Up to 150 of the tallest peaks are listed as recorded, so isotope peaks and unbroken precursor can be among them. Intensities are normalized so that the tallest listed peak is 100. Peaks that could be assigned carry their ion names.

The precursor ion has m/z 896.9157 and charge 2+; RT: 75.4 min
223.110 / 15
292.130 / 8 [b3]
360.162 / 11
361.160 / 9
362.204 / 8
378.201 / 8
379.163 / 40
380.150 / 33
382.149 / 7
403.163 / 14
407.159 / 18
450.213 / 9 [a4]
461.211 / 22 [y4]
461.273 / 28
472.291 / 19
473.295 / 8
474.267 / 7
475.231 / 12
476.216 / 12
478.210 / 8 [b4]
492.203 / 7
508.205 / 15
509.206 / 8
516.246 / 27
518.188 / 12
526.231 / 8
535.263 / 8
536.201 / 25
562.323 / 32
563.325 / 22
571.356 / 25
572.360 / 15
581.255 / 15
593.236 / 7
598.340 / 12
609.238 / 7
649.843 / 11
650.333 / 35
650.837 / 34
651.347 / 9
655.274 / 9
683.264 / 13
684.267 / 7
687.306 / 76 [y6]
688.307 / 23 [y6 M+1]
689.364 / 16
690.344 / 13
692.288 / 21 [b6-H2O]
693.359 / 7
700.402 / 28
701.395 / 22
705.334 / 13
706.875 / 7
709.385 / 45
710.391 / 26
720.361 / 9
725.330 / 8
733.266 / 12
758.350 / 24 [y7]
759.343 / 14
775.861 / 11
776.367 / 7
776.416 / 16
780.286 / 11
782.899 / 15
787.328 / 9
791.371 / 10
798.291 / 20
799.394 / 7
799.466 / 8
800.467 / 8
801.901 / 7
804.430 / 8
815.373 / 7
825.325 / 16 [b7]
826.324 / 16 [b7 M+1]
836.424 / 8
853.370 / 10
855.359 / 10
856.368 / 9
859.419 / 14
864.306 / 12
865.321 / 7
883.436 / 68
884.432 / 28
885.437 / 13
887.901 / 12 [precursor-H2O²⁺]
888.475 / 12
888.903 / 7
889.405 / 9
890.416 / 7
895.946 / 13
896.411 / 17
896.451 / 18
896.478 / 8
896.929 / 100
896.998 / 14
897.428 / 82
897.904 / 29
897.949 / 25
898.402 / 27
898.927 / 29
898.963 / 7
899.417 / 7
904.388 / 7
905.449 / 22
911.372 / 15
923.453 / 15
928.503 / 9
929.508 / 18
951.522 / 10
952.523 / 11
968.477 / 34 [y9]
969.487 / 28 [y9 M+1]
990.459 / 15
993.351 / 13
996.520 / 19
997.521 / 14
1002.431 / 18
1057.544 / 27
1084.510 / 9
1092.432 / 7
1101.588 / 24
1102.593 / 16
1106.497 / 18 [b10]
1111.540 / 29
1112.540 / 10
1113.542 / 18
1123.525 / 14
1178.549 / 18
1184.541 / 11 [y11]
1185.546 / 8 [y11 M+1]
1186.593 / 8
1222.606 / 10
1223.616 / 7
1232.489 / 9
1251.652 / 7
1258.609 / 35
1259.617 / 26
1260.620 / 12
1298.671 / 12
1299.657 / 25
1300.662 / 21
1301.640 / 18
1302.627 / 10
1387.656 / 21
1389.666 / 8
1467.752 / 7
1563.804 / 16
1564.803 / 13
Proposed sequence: FGSWMTDPLAPEGDNR, probability 85%; something else, probability 15%
Modifications: none
Calculated mass: 1791.7886 Da
Error: +15.7 ppm
Protein match: Noelin (OLFM1, Q99784)
Stretches of unproven order: F1-S3, T6-D7, P8-L9, P11-E12, G13-R16
Likely co-fragmented peptide: DAGYEFDIC[Propionamide]FTSVQK, charge 2, m/z 897.42; its peaks: b4 (407.16), y4 (461.27), b5 (536.20), y5 (562.32), b6 (683.26), y6 (709.39), b7 (798.29), y7 (883.44), y8 (996.52), y9 (1111.54), b10 (1232.49), y10 (1258.61), y11 (1387.66)

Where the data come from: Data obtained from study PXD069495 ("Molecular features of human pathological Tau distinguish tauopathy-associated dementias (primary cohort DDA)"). The sample comes from Homo sapiens. The sample: material: cerebral cortex; clinical group: chronic traumatic encephalopathy; extract: sarkosyl-insoluble fraction. Digestion: trypsin. Recorded on timsTOF Pro.